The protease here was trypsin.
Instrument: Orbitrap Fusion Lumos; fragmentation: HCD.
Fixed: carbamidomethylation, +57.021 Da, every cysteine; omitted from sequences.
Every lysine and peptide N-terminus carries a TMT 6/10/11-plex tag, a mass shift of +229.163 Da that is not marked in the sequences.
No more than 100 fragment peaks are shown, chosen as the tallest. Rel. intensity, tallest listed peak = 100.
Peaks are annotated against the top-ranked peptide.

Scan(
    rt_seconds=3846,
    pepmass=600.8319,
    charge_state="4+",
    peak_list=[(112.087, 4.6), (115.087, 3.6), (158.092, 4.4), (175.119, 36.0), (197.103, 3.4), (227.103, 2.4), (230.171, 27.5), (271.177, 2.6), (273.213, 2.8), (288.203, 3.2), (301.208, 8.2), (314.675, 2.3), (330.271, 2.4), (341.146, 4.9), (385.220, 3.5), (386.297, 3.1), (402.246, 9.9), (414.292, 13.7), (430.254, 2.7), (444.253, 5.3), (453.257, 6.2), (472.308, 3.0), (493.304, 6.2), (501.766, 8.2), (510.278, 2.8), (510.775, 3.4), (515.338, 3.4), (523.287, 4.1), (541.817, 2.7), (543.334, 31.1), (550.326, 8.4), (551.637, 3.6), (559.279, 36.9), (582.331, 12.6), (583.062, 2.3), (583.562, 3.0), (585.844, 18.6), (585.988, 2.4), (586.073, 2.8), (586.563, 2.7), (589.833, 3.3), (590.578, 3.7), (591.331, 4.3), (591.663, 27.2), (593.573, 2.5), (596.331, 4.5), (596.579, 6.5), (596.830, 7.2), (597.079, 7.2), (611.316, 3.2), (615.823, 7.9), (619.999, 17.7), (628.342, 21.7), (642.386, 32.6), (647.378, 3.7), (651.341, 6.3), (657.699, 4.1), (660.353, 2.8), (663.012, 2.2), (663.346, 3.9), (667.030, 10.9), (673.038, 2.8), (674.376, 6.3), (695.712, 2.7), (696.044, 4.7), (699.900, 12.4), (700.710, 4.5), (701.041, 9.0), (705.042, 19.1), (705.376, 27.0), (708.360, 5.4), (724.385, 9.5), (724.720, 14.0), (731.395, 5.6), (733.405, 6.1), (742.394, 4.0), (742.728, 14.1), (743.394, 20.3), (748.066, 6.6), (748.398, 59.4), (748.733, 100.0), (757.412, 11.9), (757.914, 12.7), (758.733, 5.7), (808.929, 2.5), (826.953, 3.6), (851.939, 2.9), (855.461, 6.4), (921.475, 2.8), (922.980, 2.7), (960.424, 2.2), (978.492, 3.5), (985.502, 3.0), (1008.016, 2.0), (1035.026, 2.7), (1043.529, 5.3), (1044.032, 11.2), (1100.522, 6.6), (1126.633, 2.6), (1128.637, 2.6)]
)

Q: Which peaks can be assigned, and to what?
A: {"175.119": "y_1", "288.203": "y_2", "402.246": "y_3", "628.342": "y_5", "314.675": "y_5^2+", "493.304": "y_6^2+", "550.326": "y_7^2+", "585.844": "y_8^2+", "642.386": "y_9^2+", "699.900": "y_10^2+", "757.412": "y_11^2+", "619.999": "y_14^3+", "663.012": "y_15^3+", "700.710": "y_16^3+", "301.208": "b_1", "414.292": "b_2", "543.334": "b_3", "674.376": "b_4", "731.395": "b_5", "444.253": "b_6^2+", "501.766": "b_7^2+", "559.279": "b_8^2+", "615.823": "b_9^2+", "651.341": "b_10^2+", "708.360": "b_11^2+", "591.663": "b_12^3+", "667.030": "b_14^3+", "705.042": "b_15^3+", "158.092": "y_1-17", "271.177": "y_2-17", "385.220": "y_3-17", "611.316": "y_5-17", "541.817": "y_7-17^2+", "826.953": "y_12-17^2+", "855.461": "y_13-17^2+", "985.502": "b_7-17", "1100.522": "b_8-17", "273.213": "a_1", "386.297": "a_2", "515.338": "a_3", "596.331": "precursor-18^4+", "596.579": "precursor-17^4+", "227.103": "int. PE", "341.146": "int. PEN", "472.308": "int. NK", "112.087": "Imm-R-17", "230.171": "whole tag", "596.830": "precursor-17^4+ iso1", "597.079": "precursor-17^4+ iso2", "663.346": "y_15^3+ iso1", "701.041": "y_16^3+ iso1", "705.376": "b_15^3+ iso1", "757.914": "y_11^2+ iso1"}

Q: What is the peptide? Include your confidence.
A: AIEMGRDDLANKPENIR
Certainty: 99%